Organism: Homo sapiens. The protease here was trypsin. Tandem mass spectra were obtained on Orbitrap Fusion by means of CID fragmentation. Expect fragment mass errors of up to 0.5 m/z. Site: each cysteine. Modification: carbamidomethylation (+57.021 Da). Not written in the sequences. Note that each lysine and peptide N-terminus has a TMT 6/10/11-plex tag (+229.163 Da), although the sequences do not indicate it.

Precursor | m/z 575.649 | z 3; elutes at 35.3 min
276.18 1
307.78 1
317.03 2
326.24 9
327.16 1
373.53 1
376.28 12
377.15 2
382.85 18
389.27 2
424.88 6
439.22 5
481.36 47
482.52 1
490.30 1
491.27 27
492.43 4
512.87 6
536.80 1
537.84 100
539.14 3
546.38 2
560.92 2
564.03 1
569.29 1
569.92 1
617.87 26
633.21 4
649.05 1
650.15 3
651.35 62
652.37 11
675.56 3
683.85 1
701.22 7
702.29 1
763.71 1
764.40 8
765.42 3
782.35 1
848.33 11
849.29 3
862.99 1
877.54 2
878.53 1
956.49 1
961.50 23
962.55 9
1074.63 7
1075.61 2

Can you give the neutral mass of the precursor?
Computed: 1723.925 Da. Method: (m/z − 1.00728) × 3.

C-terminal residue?
Lysine, written K.

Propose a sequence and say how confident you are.
GGDEIFLLCDK
Estimated confidence: 99%
Alternatives: none in contention

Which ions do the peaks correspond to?
y3++ or b2-H2O+ 326.24 | y1+ 376.28 | y1+ isotope 377.15 | y4++ 382.85 | b6++ 424.88 | y5++ 439.22 | b7++ 481.36 | y2+ 491.27 | y2+ isotope 492.43 | y6++ 512.87 | b8++ 537.84 | b9++ 617.87 | y3-H2O+ 633.21 | y3+ 651.35 | y3+ isotope 652.37 | b10++ 675.56 | b5+ 701.22 | b5+ isotope 702.29 | y4+ 764.40 | y4+ isotope 765.42 | b6+ 848.33 | b6+ isotope 849.29 | b7+ 961.50 | b7+ isotope 962.55 | b8+ 1074.63 | b8+ isotope 1075.61

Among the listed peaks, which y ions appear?
y1, y2, y3, y4, y5 and y6.

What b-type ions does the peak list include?
b5, b6, b7, b8, b9 and b10.

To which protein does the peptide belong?
Proto-oncogene c-Rel (REL, Q04864), residues 200 to 210 (not unique: other genes encoding it, 1).